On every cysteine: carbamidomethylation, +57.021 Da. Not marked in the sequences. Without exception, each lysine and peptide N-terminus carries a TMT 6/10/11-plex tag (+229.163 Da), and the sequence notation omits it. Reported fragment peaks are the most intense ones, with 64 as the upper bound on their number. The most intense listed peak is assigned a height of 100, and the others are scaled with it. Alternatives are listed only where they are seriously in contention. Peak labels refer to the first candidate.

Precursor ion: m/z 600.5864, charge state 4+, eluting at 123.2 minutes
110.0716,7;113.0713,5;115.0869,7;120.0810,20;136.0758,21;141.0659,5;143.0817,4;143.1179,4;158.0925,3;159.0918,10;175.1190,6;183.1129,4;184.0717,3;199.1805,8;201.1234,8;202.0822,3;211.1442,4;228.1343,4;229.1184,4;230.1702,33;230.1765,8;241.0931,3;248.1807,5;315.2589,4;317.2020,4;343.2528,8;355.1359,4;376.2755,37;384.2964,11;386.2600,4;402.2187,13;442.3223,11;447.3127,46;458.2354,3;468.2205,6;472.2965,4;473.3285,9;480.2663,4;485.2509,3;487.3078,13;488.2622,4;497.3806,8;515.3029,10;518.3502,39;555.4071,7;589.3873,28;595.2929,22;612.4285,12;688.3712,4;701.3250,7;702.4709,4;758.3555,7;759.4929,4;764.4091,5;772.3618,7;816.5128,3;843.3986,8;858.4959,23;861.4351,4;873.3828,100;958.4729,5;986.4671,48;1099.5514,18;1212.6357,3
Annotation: 376.2755 is y1 | 447.3127 is y2 | 518.3502 is y3 | 589.3873 is y4 | 702.4709 is y5 | 759.4929 is y6 | 816.5128 is y7 | 317.2020 is b1 | 480.2663 is b2 | 595.2929 is b3 | 758.3555 is b4 | 873.3828 is b5 | 986.4671 is b6 | 1099.5514 is b7 | 1212.6357 is b8 | 958.4729 is a6 | 115.0869 is internal AA-CO | 143.0817 is internal AA | 184.0717 is internal GGS-H2O | 201.1234 is internal DL-CO | 202.0822 is internal GGS | 228.1343 is internal IGG | 229.1184 is internal DL | 136.0758 is imm(Y) | 230.1702 is intact tag
Interpretation: SYDYDLIIIGGGSGGLAAAK
Chance of being right: 99%
Molecular formula: C103[13C]8H177N23[15N]2O33; Bond coverage: 15 of 19; Organism: Homo sapiens
Probably co-isolated: IVIGMDVAASEFYR/3 at m/z 600.66, with 175.1190 is y1 | 442.3223 is b2 | 485.2509 is y3 | 555.4071 is b3 | 612.4285 is b4 | 701.3250 is y5 | 772.3618 is y6 | 843.3986 is y7 | 858.4959 is b6

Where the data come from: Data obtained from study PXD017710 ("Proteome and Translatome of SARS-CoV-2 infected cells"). The material is from Homo sapiens. Experimental condition: run type: fraction series; material: cells; fraction: 5. Proteolysis was carried out with trypsin. These are HCD spectra acquired on Q Exactive HF.